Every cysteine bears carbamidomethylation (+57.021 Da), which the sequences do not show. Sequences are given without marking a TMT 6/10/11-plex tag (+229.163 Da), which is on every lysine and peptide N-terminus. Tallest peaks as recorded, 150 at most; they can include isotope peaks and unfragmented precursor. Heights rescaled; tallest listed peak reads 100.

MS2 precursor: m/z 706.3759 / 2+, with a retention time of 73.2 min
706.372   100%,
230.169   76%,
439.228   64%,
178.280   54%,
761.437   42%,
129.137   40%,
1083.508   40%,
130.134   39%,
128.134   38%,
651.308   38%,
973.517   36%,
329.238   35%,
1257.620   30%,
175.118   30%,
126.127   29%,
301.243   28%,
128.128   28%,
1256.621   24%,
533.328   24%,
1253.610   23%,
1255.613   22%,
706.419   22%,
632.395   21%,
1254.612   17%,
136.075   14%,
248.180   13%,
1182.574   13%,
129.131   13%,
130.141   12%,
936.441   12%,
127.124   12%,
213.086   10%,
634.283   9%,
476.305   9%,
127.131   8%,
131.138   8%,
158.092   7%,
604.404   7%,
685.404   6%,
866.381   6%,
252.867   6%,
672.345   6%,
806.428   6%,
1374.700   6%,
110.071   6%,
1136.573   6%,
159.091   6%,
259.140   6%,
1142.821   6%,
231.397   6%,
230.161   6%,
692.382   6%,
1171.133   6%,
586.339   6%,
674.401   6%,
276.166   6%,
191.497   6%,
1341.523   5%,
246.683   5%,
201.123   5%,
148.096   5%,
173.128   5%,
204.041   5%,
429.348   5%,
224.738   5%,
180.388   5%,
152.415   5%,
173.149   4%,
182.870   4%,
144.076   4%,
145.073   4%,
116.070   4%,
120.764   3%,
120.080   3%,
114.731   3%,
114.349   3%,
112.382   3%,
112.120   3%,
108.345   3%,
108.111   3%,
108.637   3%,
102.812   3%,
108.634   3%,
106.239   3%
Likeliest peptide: VFGVEPDYTR (99%)
PTMs: only the fixed ones
Monoisotopic mass: 1410.7346 Da
Intensity explained: 67%
Observed mass: 1410.737 Da
Annotated peaks:
y1 175.118
y2 276.166
y3 439.228
y5 651.308
y8 936.441
y9 1083.508
b1 329.238
b2 476.305
b3 533.328
b4 632.395
b5 761.437
b7 973.517
b8 1136.573
y1-NH3 158.092
y2-NH3 259.140
y5-NH3 634.283
a1 301.243
a4 604.404
p++ 706.372
internal PD 213.086
imm F 120.080
imm Y 136.075
intact tag 230.169
reporter ion 126.127
reporter ion 127.124
reporter ion 127.131
reporter ion 128.128
reporter ion 128.134
reporter ion 129.131
reporter ion 129.137
reporter ion 130.134
reporter ion 130.141
reporter ion 131.138

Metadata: Species listed for the study: Canis lupus familiaris and Angiostrongylus vasorum. Experimental condition: material: serum; health: healthy; tmt channels: Angiostrongylus vasorum ESP-treated and PBS control, 5 dogs each; extract: post-polymer N-terminal peptides (TAILS). Proteins were cut into peptides with trypsin. Data were collected with HCD fragmentation on Orbitrap Fusion Lumos.